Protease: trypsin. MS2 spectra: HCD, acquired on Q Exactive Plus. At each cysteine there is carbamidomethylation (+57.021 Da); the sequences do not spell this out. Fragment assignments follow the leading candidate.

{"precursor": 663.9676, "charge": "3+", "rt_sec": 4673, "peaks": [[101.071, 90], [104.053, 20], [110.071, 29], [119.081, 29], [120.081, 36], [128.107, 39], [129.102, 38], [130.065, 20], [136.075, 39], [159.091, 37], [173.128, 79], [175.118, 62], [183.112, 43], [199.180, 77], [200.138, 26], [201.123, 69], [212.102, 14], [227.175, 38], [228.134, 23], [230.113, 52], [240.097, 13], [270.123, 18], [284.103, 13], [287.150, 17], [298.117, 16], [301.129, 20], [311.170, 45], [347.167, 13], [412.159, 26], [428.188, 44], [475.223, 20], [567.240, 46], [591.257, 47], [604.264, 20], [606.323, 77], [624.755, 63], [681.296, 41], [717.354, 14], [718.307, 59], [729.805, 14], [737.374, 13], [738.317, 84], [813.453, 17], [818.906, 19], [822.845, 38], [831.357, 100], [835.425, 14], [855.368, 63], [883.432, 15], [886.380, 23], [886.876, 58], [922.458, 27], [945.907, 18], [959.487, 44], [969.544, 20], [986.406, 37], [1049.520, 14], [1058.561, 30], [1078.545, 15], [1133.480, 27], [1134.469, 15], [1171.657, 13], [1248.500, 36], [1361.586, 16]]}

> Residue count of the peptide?
Length: 16 residues.

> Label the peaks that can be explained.
y13(2+) at 831.357 | imm. Q at 101.071 | y12(2+) at 738.317 | a2 at 173.128 | b2 at 201.123 | y10(2+) at 624.755 | y7 at 855.368 | y1 at 175.118 | y6 at 718.307 | y14-17(2+) at 886.876 | int. TQ at 230.113 | y9(2+) at 567.240 | b3-18 at 311.170 | y7(2+) at 428.188 | b2-18 at 183.112 | y11(2+) at 681.296 | y13-17(2+) at 822.845 | y8 at 986.406 | imm. W at 159.091 | imm. F at 120.081 | y10 at 1248.500 | imm. H at 110.071 | y9 at 1133.480 | int. NL-28 at 200.138 | int. NL at 228.134 | y14-18(2+) at 886.380 | y5 at 604.264 | int. WN at 301.129 | imm. M at 104.053 | y4 at 475.223 | y15(2+) at 945.907 | y11 at 1361.586 | y12-17(2+) at 729.805 | int. TQ-18 at 212.102 | y3 at 347.167

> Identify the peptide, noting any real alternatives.
#1 VTQWNLDFMHNEQGDR (prob. 99%)
Probable co-eluting peptide: ELKPTMLVGVSTQPGAFSK [z=3] - y6 at 606.323 | b7 at 813.453 | y8 at 835.425 | y9 at 922.458 | b9 at 969.544 | y11 at 1078.545